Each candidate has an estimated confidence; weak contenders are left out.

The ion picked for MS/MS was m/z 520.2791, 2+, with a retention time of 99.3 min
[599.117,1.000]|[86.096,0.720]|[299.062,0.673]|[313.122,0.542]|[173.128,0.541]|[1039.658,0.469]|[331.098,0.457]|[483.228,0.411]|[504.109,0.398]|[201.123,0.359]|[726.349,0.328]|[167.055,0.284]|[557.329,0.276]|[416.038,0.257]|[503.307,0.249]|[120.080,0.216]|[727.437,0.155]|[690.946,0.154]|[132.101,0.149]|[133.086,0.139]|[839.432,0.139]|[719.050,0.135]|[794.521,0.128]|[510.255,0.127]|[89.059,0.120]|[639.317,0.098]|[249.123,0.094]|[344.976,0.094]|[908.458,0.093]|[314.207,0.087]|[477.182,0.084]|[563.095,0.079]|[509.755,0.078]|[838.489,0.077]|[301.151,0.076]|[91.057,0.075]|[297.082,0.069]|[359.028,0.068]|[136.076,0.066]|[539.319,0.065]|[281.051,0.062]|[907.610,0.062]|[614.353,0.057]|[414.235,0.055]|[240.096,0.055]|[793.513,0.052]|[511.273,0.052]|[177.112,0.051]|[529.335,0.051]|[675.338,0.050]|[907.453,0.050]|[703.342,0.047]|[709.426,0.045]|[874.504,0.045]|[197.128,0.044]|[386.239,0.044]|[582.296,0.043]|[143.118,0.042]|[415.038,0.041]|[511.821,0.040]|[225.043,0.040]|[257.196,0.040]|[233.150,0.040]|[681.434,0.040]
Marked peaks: 86.096: imm L/I, 120.080: imm F, 173.128: a2, 201.123: b2, 249.123: y2-64, 301.151: SGVG internal, 313.122: y2, 314.207: b3, 483.228: y4, 511.273: precursor-18^2, 529.335: a6, 539.319: b6-18, 557.329: b6, 582.296: y5, 614.353: b7, 639.317: y6, 709.426: b8-18, 726.349: y7, 727.437: b8, 839.432: y8, 874.504: b9
Top hit: SLISGVGIFM[Oxidation]
ID confidence: confident, 99%
Close rivals: none found
Molecular formula: C47H78N10O14S
Calculated monoisotopic mass: 1038.5420 Da
Matched intensity: 41%
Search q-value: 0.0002
Measured neutral mass: 1038.544 Da

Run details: The sample material stems from Homo sapiens. Digestion: none; peptides measured without protease treatment. Acquired on Orbitrap Fusion.